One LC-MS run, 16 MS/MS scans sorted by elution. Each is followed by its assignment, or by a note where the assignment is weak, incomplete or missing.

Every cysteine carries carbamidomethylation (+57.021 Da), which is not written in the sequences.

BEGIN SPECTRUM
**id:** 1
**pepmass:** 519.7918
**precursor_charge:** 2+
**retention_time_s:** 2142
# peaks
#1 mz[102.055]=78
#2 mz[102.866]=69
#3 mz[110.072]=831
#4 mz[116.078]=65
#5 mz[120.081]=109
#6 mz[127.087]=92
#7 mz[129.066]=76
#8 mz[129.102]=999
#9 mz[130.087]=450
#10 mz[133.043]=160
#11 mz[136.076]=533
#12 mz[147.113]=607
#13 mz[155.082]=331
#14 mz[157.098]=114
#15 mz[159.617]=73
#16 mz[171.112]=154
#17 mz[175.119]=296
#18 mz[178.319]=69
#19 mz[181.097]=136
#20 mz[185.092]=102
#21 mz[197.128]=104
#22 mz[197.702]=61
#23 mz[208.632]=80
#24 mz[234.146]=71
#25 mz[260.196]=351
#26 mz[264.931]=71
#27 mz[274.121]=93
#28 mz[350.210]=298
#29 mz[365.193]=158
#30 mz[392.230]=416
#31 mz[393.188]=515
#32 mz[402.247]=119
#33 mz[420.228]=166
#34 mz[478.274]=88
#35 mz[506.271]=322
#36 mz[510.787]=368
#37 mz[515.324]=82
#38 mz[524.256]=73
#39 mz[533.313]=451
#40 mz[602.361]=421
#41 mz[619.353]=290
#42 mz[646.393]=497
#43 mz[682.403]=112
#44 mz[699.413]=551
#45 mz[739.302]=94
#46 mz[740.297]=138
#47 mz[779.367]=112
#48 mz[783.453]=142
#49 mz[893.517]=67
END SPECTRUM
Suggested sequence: (+26)-AGTHILCIK (high)
Measured neutral mass: 1037.569 Da
Annotation: 147.113: y1 +K | 260.196: y2 +I | 420.228: y3 +C | 533.313: y4 +L | 646.393: y5 +I | 783.453: y6 +H | 392.230: y6 2+ | 155.082: b2 +(+26)-AG | 393.188: b4 +TH | 506.271: b5 +I | 619.353: b6 +L | 129.102: y1-H2O | 130.087: y1-NH3 | 127.087: a2 | 365.193: a4 | 478.274: a5 | 510.787: prec-H2O 2+ | 274.121: internal LC | 110.072: Imm-H | 133.043: Imm-C(cam)

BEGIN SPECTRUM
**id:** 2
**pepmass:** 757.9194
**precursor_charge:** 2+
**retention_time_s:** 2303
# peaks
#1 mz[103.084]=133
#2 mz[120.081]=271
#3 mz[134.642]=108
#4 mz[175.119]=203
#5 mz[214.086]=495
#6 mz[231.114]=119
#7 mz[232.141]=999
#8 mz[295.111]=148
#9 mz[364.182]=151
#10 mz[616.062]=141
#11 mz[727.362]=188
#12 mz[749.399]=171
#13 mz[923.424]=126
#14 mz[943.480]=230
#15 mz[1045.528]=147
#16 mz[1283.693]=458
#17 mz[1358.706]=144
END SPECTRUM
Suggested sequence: RVTIPSNTISVN(deam)GR (moderate)
Measured neutral mass: 1513.824 Da
Annotation: 175.119: y1 +R | 232.141: y2 +G | 1045.528: y10 | 1283.693: b12 | 749.399: prec-NH3 2+

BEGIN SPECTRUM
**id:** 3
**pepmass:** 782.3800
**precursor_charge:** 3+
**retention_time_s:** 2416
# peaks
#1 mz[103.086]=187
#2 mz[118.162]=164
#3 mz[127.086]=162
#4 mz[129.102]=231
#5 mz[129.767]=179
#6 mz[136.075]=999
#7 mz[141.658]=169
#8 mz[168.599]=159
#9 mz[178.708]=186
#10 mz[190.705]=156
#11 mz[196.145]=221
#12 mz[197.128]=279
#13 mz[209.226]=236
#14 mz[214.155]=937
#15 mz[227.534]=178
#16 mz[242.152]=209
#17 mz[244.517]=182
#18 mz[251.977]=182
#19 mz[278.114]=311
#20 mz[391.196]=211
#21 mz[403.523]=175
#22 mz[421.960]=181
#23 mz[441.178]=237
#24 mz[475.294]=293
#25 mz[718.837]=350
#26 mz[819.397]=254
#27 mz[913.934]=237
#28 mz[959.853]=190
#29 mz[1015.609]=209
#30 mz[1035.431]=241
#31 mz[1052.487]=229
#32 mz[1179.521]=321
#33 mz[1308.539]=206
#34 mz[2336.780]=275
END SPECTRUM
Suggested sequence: QILYNYLKEGSTDNDDATKR at M+1 (moderate) / QILYN(deam)YLKEGSTDNDDATKR (very low)
Measured neutral mass: 2344.118 Da (M+1 peak)
Annotation, assuming the first: 475.294: y4 | 819.397: y7 +NDD | 1179.521: y11 | 718.837: y13 2+ +KE | 913.934: y16 2+ +NYL | 242.152: b2 +QI | 214.155: a2 | 278.114: internal YN | 391.196: internal LYN | 441.178: internal YNY | 136.075: Imm-Y

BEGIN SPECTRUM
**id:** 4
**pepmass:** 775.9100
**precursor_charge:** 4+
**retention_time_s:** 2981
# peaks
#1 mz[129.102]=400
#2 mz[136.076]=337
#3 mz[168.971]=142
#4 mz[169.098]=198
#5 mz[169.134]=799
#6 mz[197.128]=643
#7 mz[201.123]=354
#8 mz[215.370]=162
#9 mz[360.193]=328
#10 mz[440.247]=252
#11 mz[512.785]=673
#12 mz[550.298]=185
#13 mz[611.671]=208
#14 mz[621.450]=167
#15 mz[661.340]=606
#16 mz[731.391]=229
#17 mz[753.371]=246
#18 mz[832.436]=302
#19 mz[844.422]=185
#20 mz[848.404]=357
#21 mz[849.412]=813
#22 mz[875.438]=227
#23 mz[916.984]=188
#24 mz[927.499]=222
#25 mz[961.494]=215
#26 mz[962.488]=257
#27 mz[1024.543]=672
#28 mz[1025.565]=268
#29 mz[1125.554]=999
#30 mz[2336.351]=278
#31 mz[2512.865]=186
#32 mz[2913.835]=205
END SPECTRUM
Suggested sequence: APASLLPPAPEHSPPSSPLTQPPEGPKFPR at M+1 (very low) / APASLLPPAPEHSPPSSPLTQ(deam)PPEGPKFPR (very low)
Measured neutral mass: 3099.611 Da (M+1 peak)
Annotation, assuming the first: 927.499: y8 | 1024.543: y9 +P | 512.785: y9 2+ | 169.098: b2 +AP | 440.247: b5 +ASL

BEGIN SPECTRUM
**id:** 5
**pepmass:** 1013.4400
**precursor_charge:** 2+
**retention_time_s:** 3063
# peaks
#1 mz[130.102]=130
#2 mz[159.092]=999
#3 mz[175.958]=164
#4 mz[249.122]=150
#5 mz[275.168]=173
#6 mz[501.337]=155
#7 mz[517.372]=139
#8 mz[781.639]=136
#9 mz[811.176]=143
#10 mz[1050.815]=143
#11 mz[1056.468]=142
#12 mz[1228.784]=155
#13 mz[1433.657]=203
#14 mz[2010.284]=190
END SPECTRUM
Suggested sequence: EFWEETFNCHLQEGAK at M+1 (low) / EFWEETFN(deam)CHLQEGAK (very low)
Measured neutral mass: 2024.865 Da (M+1 peak)
Annotation, assuming the first: 275.168: y3 +GAK | 1056.468: y9 | 1433.657: y12 +ETF | 249.122: a2 | 159.092: Imm-W

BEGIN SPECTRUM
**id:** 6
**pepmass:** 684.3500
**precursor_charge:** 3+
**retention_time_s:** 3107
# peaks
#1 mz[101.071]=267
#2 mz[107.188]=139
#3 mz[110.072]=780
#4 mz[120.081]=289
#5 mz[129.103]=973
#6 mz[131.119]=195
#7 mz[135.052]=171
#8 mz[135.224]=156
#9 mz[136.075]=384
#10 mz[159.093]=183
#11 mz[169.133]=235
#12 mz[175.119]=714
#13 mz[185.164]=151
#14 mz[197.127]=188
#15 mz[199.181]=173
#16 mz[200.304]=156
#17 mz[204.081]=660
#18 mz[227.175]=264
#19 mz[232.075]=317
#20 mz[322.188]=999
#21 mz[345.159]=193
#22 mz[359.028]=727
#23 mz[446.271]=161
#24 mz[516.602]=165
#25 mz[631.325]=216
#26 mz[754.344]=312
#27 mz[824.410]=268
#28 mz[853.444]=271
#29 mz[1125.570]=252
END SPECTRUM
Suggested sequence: CAIGVTHFQLVQMKDFR at M+1 (high)
Measured neutral mass: 2050.028 Da (M+1 peak)
Annotation: 175.119: y1 +R | 322.188: y2 +F | 824.410: y6 | 853.444: y14 2+ | 232.075: b2 +CA | 345.159: b3 +I | 204.081: a2 | 101.071: Imm-Q | 110.072: Imm-H | 120.081: Imm-F

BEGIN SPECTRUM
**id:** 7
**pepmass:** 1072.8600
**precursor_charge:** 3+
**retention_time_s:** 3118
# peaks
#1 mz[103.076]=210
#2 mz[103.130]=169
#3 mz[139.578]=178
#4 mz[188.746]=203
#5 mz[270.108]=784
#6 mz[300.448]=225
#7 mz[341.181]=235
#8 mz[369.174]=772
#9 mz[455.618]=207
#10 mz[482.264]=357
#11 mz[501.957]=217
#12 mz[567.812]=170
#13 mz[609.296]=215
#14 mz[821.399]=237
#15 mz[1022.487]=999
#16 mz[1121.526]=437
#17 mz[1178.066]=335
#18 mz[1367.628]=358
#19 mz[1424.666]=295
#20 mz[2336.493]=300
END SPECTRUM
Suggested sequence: DPGVITYDLPTPPGEKKDVSGPMPDSYSPR at M+1 (low)
Measured neutral mass: 3215.558 Da (M+1 peak)
Annotation: 609.296: y5 | 1022.487: y19 2+ | 1121.526: y21 2+ +PT | 1178.066: y22 2+ +L | 1367.628: y25 2+ +TYD | 270.108: b3 +DPG | 369.174: b4 +V | 482.264: b5 +I | 341.181: a4

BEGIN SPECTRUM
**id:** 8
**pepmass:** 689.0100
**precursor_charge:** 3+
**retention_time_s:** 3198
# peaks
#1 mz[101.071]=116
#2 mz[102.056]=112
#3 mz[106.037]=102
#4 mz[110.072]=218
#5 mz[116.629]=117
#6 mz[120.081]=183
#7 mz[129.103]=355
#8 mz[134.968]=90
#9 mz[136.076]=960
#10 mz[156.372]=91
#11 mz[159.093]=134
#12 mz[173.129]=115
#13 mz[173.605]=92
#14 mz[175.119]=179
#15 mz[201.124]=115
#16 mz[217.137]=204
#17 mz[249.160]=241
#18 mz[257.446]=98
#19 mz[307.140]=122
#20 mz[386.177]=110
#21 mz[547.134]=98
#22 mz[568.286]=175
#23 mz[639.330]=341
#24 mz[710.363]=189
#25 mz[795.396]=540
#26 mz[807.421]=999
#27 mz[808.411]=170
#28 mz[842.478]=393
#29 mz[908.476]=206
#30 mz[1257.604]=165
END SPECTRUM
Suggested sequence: LPPRSEDIYADPAAYVMR at M+1 (high)
Measured neutral mass: 2064.008 Da (M+1 peak)
Annotation: 175.119: y1 +R | 568.286: y4 +YVM | 639.330: y5 +A | 710.363: y6 +A | 807.421: y7 +P | 795.396: b7 | 908.476: b8 +I | 1257.604: b11 +YAD | 102.056: Imm-E | 136.076: Imm-Y

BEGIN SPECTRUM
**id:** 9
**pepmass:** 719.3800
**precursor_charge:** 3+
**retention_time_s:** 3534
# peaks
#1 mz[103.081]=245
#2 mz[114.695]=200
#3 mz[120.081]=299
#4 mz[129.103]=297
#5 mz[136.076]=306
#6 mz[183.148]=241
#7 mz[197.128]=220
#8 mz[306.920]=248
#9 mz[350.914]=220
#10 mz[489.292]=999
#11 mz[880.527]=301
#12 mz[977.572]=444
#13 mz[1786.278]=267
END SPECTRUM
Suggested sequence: QPARHPACM(ox)LPPHLRTTR at M+1 (low) / QP(ox)ARHPACMLPPHLRTTR at M+1 (very low) / QPARHP(ox)ACMLPPHLRTTR at M+1 (very low)
Measured neutral mass: 2155.118 Da (M+1 peak)
Annotation, assuming the first: 880.527: y7 | 977.572: y8 +P | 489.292: y8 2+

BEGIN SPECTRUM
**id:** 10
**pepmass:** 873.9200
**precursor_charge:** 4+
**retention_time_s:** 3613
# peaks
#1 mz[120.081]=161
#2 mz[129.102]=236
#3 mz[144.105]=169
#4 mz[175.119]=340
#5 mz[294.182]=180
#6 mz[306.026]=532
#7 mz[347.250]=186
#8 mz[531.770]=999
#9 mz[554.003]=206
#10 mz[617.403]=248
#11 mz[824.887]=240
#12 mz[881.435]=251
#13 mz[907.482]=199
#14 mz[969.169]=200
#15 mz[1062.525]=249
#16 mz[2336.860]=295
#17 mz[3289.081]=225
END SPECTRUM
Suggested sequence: GEKGNLGMNCQQALQTLIQETDPGADYRIDR at M+1 (very low) / GEKGN(deam)LGMNCQQALQTLIQETDPGADYRIDR (very low) / GEKGNLGMN(deam)CQQALQTLIQETDPGADYRIDR (very low)
Measured neutral mass: 3491.651 Da (M+1 peak)
Annotation, assuming the first: 175.119: y1 +R | 1062.525: y9 | 531.770: y9 2+ | 824.887: y14 2+ | 881.435: y15 2+ +L

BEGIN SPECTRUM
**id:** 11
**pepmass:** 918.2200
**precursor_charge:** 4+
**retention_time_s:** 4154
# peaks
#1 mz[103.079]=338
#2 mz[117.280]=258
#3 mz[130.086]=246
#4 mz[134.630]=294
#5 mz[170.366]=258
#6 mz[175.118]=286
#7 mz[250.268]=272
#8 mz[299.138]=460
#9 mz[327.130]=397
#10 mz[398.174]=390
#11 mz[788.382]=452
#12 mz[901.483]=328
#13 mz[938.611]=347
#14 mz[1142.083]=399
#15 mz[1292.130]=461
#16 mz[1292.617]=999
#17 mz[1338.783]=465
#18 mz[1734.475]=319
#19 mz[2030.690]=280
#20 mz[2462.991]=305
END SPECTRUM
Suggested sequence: VLQDAIHEFSGTSEEVRVTIAN(deam)ADLALAQGDIER at M+1 (very low) / VLQDAIHEFSGTSEEVRVTIANADLALAQGDIER at M+2 (very low)
Measured neutral mass: 3668.851 Da (M+1 peak)
Annotation, assuming the first: 175.118: y1 +R | 788.382: y7 | 901.483: y8 +L | 1142.083: b21 2+ | 1292.617: b24 2+ +N(deam)AD

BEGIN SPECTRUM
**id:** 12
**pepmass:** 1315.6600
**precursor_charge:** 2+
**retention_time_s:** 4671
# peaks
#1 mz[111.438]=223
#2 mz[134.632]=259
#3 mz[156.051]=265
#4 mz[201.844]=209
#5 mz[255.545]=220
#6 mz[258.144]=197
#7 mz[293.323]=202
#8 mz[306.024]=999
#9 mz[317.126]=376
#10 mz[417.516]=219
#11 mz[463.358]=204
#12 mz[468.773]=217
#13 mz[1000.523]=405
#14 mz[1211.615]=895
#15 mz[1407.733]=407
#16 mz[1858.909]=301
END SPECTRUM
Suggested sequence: GQMLLEVSYGGSPVPNPGIFFTYR at M+1 (low)
Measured neutral mass: 2629.305 Da (M+1 peak)
Annotation: 1000.523: y8 | 1211.615: y10 +PN | 1407.733: y12 +PV | 1858.909: y17 | 317.126: b3 +GQM

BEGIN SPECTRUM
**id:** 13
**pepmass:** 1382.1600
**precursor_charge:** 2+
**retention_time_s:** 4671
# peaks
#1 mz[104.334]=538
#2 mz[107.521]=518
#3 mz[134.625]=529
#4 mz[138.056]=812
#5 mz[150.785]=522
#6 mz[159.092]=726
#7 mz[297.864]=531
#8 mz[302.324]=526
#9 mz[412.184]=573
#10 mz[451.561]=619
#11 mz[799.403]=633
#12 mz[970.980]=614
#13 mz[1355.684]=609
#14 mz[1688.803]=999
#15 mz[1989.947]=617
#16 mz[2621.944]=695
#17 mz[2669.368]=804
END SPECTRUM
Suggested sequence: GTWKDWAQTAFDESINLSAVGYFR at M+1 (very low) / GTWKDWAQ(deam)TAFDESINLSAVGYFR (very low)
Measured neutral mass: 2762.305 Da (M+1 peak)
Annotation, assuming the first: 799.403: y7 | 1355.684: y12 | 1688.803: y15 +AFD | 159.092: Imm-W

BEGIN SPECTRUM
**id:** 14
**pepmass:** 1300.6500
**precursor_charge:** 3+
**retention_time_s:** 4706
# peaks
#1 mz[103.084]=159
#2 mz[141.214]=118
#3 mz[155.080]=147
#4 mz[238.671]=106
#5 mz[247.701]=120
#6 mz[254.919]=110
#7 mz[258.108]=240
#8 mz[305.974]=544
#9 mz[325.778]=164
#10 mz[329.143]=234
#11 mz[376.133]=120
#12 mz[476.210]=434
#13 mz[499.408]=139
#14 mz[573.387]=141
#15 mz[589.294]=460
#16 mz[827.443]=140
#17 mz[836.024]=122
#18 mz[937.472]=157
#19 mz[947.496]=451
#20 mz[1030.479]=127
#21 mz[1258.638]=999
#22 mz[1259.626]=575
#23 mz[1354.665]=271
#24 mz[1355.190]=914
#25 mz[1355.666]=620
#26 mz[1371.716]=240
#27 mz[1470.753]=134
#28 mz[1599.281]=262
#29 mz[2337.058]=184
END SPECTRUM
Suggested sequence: DAAAFLLSCQIPGLVKDCMEHAVLPVDGATLAEVMR at M+2 (very low) / DAAAFLLSCQ(deam)IPGLVKDCMEHAVLPVDGATLAEVMR at M+1 (very low)
Measured neutral mass: 3898.928 Da (M+2 peak)
Annotation, assuming the first: 947.496: y9 | 1258.638: y12 +PVD | 1371.716: y13 +L | 1354.665: y25 2+ | 258.108: b3 +DAA | 329.143: b4 +A | 476.210: b5 +F | 589.294: b6 +L

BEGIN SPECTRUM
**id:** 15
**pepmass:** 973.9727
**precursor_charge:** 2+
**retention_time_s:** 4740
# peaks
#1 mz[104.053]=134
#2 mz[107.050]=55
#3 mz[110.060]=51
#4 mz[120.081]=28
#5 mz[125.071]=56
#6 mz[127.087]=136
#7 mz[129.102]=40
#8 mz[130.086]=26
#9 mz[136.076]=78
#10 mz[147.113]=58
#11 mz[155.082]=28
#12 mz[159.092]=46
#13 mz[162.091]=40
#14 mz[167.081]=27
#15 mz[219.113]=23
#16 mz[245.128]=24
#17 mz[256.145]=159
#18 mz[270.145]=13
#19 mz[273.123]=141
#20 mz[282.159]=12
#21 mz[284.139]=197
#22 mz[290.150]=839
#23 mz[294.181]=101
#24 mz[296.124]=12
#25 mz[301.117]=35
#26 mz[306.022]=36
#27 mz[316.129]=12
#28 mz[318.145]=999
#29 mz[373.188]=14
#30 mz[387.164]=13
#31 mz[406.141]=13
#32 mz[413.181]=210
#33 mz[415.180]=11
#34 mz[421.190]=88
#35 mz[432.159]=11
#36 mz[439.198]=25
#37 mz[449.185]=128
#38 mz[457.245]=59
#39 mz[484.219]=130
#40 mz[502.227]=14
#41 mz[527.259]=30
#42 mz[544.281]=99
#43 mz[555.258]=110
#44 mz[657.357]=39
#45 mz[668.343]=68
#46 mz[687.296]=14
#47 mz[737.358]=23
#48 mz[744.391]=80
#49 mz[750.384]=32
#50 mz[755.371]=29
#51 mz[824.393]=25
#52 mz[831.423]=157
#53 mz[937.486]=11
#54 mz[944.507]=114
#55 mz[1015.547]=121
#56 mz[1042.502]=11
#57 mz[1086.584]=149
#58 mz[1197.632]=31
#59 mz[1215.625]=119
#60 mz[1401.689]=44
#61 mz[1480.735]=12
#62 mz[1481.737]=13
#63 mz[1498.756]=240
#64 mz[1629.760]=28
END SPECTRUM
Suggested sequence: (+26)-QYMPWEAALSSLSYFK (high)
Measured neutral mass: 1945.931 Da
Annotation: 147.113: y1 +K | 294.181: y2 +F | 457.245: y3 +Y | 544.281: y4 +S | 657.357: y5 +L | 744.391: y6 +S | 831.423: y7 +S | 944.507: y8 +L | 1015.547: y9 +A | 1086.584: y10 +A | 1215.625: y11 +E | 1498.756: y13 +PW | 155.082: b1 +(+26)-Q | 318.145: b2 +Y | 449.185: b3 +M | 129.102: y1-H2O | 130.086: y1-NH3 | 1480.735: y13-H2O | 1481.737: y13-NH3 | 301.117: b2-NH3 | 432.159: b3-NH3 | 127.087: a1 | 290.150: a2 | 421.190: a3 | 256.145: internal PW-CO | 284.139: internal PW | 316.129: internal WE | 387.164: internal WEA | 413.181: internal PWE | 415.180: internal MPW | 484.219: internal PWEA | 555.258: internal PWEAA | 668.343: internal PWEAAL | 104.053: Imm-M | 120.081: Imm-F | 136.076: Imm-Y | 159.092: Imm-W

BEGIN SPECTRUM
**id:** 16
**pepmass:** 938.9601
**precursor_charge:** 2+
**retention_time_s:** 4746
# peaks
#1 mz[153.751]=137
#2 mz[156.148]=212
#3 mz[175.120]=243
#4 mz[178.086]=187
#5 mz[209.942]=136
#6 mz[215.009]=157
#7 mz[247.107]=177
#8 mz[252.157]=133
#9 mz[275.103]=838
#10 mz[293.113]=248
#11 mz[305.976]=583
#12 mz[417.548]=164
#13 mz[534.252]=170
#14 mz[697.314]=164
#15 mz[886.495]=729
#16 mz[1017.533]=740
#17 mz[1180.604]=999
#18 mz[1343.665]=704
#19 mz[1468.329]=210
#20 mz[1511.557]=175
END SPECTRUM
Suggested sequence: (ac)-YSLQYYMGLAEELVR (low)
Measured neutral mass: 1875.906 Da
Annotation: 175.120: y1 +R | 886.495: y8 | 1017.533: y9 +M | 1180.604: y10 +Y | 1343.665: y11 +Y | 293.113: b2 +(ac)-YS | 534.252: b4 +LQ | 697.314: b5 +Y | 275.103: b2-H2O | 178.086: a1

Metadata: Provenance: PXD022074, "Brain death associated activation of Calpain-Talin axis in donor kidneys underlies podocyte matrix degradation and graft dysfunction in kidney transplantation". The biological material was derived from Homo sapiens. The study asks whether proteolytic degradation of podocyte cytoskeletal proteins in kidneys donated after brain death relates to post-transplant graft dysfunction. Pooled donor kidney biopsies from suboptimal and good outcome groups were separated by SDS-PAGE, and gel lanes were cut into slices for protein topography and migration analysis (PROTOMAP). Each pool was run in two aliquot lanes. Sample conditions: run type: fraction series; material: kidney cortex biopsy, pooled; fraction: gel slice 06. Proteins were proteolysed with trypsin. Measurements were performed with Q Exactive HF as the instrument.